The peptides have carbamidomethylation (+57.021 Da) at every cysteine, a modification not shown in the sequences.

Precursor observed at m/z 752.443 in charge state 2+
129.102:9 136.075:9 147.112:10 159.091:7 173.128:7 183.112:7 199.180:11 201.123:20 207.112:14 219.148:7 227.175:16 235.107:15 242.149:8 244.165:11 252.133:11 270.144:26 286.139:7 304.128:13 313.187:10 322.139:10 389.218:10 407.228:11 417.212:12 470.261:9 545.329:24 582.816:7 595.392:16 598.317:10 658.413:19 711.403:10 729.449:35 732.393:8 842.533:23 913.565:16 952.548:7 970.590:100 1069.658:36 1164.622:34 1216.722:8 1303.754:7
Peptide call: not identified
Neutral mass: 1502.871 Da

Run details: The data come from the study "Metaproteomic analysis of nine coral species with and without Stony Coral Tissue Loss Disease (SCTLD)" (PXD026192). Sample conditions: organism: Dichocoenia stokesii; material: coral nubbin (tissue with skeleton). Peptides were generated by digestion with trypsin. Instrument | Orbitrap Fusion Lumos.